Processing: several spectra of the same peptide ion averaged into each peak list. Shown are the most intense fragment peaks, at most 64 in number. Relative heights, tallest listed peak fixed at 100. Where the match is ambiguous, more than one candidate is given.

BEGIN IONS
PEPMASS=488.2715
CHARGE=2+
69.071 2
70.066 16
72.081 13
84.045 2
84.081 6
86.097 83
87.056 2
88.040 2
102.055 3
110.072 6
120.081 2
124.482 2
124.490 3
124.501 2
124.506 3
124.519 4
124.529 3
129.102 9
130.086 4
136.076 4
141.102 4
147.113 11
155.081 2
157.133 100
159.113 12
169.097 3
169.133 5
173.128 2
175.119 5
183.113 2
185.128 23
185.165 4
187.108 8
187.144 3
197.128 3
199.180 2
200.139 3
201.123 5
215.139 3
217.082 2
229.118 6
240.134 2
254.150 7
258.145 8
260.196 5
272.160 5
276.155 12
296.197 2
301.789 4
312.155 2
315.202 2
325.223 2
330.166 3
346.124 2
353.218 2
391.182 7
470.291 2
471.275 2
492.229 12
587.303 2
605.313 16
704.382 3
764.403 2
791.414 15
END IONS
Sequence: AISVLTDEK
Confidence: 99%
Calculated mass: 974.5284 Da
Bond coverage: 7 of 8
Species: Escherichia coli
Order not shown by the fragments: A1-I2
Explained peaks: immonium V at 72.081, immonium E-H2O at 84.045, immonium K-NH3 at 84.081, immonium L/I at 86.097, immonium D at 88.040, immonium E at 102.055, y1-H2O at 129.102, y1-NH3 at 130.086, y1 at 147.113, a2 at 157.133, internal SV-CO at 159.113, internal SV-H2O at 169.097, internal IS-CO at 173.128, internal IS-H2O at 183.113, b2 at 185.128, internal SV at 187.108, internal LT-CO at 187.144, internal LT-H2O at 197.128, internal IS at 201.123, internal LT at 215.139, internal TD at 217.082, b3-H2O at 254.150, y2-H2O at 258.145, b3 at 272.160, y2 at 276.155, internal LTD-H2O at 312.155, internal LTD at 330.166, internal TDE at 346.124, b4-H2O at 353.218, y3 at 391.182, y4 at 492.229, y5-H2O at 587.303, y5 at 605.313, y6 at 704.382, y7 at 791.414

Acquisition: Sample source (organism): Escherichia coli. Fragmentation = HCD.